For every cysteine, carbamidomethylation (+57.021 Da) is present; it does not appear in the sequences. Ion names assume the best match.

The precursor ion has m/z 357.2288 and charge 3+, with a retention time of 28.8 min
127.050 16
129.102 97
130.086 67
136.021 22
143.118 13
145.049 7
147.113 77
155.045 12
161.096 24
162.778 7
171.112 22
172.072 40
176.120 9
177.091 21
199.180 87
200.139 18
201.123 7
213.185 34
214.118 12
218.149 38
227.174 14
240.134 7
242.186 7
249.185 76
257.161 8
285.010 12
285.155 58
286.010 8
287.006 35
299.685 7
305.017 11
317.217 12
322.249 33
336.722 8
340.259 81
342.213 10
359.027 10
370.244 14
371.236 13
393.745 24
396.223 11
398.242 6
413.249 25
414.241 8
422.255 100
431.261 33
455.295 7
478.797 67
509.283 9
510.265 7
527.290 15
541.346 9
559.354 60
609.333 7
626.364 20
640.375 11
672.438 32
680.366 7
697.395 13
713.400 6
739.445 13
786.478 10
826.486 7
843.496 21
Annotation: y8++ 422.255, y1-H2O 129.102, a2 199.180, y1 147.113, y9++ 478.797, y1-NH3 130.086, y5 559.354, internal-LGN 285.155, internal-GN 172.072, y2 218.149, y4 431.261, y6 672.438, y4-H2O 413.249, y7++ 393.745, internal-LG 171.112, y8 843.496, y2-H2O 200.139, b2 227.174, a4 370.244, internal-LG-CO 143.118, y3 317.217, internal-NV 214.118, y7 786.478, internal-KNV 342.213, y6++ 336.722, y2-NH3 201.123, internal-IKNV 455.295, internal-IK 242.186, b4 398.242
Matches:
- LLGNIKNVAK (confidence 99%)
Modified residues: none | Monoisotopic mass: 1068.6655 Da | Error: -0.9 ppm | Explained intensity: 62% | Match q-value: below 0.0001 | Source protein: Peptidyl-prolyl cis-trans isomerase FKBP3 (FKBP3, Q00688) | Protein positions: 43-52 | Taxon: Homo sapiens | Order not shown by the fragments: none

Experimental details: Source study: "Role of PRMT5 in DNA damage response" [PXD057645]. Species sampled: Homo sapiens. The peptides result from digestion with trypsin. Data were collected with HCD fragmentation on Orbitrap Exploris 240.